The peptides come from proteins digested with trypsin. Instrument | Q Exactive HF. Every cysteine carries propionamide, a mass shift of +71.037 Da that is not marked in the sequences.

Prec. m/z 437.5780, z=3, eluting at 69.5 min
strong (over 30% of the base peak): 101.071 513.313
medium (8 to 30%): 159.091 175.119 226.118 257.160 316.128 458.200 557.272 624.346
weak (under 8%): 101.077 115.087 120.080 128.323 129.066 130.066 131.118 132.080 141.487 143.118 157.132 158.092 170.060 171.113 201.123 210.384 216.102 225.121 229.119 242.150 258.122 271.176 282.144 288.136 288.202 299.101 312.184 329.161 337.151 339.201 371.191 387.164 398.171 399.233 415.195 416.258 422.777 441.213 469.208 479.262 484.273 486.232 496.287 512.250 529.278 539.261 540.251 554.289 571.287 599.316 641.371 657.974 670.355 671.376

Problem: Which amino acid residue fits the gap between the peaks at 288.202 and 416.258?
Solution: Difference 128.056, in line with glutamine (Q) (residue mass 128.059).

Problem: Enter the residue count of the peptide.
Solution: Peptide length = 11 residues.

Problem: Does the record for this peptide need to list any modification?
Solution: None.

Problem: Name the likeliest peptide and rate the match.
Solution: WEVAALQPQLR
Confidence: high, 99%
Also possible: -

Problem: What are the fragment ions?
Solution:
513.31: y_4
101.07: imm Q
257.16: y_4^2
557.27: b_5
316.13: b_2
159.09: imm W
624.35: y_5-NH3
175.12: y_1
226.12: QP internal
415.20: b_3
416.26: y_3
288.20: y_2
371.19: EVAA internal
496.29: y_4-NH3
529.28: a_5
242.15: LQ internal
486.23: b_4
641.37: y_5
399.23: y_3-NH3
158.09: y_1-NH3
670.36: b_6
339.20: LQP internal
539.26: b_5-H2O
271.18: y_2-NH3
143.12: VA-CO internal
201.12: EV-CO internal
229.12: EV internal
288.14: a_2
171.11: VA internal

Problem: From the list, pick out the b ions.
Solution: b2, b3, b4, b5 and b6.

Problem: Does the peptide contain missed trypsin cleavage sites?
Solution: Missed sites: 0.

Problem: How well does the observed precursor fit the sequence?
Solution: Taking 437.5787 as the calculated m/z, the error equals -1.6 ppm.